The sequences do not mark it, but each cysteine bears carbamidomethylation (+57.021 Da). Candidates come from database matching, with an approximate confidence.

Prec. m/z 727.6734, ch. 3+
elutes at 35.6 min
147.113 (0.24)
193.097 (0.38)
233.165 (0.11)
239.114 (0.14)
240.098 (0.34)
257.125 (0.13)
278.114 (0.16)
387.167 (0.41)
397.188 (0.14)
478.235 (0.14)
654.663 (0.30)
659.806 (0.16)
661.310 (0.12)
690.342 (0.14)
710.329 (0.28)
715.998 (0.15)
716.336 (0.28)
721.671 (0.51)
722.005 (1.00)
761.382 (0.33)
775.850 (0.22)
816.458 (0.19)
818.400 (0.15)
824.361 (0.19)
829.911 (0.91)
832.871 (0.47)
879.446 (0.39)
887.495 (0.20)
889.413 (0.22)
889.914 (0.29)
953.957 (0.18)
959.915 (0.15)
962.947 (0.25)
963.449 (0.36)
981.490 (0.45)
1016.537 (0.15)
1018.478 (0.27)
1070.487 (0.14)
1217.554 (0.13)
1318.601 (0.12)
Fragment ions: 147.11 [y1 +K]; 690.34 [y6]; 818.40 [y7 +Q]; 478.24 [y8++ +H]; 1070.49 [y9 +D]; 1217.55 [y10 +F]; 1318.60 [y11 +T]; 659.81 [y11++]; 710.33 [y12++ +T]; 775.85 [y13++ +M]; 832.87 [y14++ +N]; 889.41 [y15++ +L]; 962.95 [y16++ +F]; 257.13 [b2 +QQ]; 824.36 [y14-NH3++]; 239.11 [b2-H2O]; 240.10 [b2-NH3]; 387.17 [b3-NH3]; 959.92 [b16-NH3++]; 721.67 [prec-H2O+++]; 722.01 [prec-H2O+++ isotope]; 889.91 [y15++ isotope]; 963.45 [y16++ isotope]
Suggested sequence: QQFLNMTTFDHQNSENVK 99%
Mods: none
Formula: C93H141N27O32S
Calculated mass: 2179.9957 Da
Precursor error: +1.2 ppm
Matched intensity: 57%
Bonds covered: 12 of 17
Organism: Homo sapiens
Neutral mass: 2179.998 Da
Order not shown by the fragments: N13-V17
Likely interfering peptide: GYGFVHFETQEAAERAIEK [z=3] - 278.11 [b3]; 661.31 [b6]; 816.46 [y7]; 887.50 [y8]; 1016.54 [y9]

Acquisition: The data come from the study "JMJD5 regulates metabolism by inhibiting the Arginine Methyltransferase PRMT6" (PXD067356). Species in the dataset: Homo sapiens and Mus musculus. The sample: genotype: JMJD5 catalytically dead mutant. Enzyme used for proteolysis: trypsin. The instrument was Orbitrap Fusion Lumos, and the fragmentation method was HCD.